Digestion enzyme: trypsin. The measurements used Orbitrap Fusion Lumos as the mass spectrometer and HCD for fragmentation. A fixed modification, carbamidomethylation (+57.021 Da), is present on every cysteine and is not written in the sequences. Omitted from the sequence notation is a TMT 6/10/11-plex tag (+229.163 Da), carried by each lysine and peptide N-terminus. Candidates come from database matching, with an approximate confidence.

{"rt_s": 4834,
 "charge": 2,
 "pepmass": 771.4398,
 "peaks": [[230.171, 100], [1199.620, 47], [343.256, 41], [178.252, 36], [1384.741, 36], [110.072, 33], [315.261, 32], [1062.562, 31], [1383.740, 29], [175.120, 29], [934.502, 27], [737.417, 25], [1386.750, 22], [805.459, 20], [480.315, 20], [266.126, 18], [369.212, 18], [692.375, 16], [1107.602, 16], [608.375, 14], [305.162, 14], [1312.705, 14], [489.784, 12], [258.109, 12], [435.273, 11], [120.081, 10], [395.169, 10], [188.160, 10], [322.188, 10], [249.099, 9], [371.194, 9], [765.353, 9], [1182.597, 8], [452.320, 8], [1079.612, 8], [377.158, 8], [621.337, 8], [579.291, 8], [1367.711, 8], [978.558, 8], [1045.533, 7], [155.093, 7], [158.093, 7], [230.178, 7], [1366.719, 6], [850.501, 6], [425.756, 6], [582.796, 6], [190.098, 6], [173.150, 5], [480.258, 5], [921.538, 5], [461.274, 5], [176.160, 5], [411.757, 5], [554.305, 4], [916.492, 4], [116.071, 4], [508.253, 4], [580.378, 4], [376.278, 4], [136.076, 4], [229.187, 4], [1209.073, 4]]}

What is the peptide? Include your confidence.
1) IHQEIAGEIFR | very strong

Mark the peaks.
imm(H): 110.072
imm(F): 120.081
y1-NH3: 158.093
y1: 175.120
whole tag: 230.171
int QE: 258.109
int HQ: 266.126
y2-NH3: 305.162
a1: 315.261
y2: 322.188
b1: 343.256
int QEI: 371.194
int HQE-H2O: 377.158
int HQE: 395.169
b5(2+): 425.756
y3: 435.273
a2: 452.320
b6(2+): 461.274
b2: 480.315
b7(2+): 489.784
int HQEI: 508.253
b8(2+): 554.305
a3: 580.378
b3: 608.375
y5: 621.337
y6: 692.375
b4: 737.417
y7: 805.459
b5: 850.501
y8-H2O: 916.492
b6: 921.538
y8: 934.502
b7: 978.558
y9-NH3: 1045.533
y9: 1062.562
a8: 1079.612
b8: 1107.602
y10-NH3: 1182.597
y10: 1199.620

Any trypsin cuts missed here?
Missed cleavages: none.

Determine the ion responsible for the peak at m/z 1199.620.
Ion: y10. m/z: 1199.620. Corresponds to the last 10 residues (HQEIAGEIFR), charge 1+.

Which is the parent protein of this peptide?
Putative restriction endonuclease domain-containing protein (Dhaf_4198, B8FTW3), residues 49 to 59.

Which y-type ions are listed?
y1, y2, y3, y5, y6, y7, y8, y9 and y10.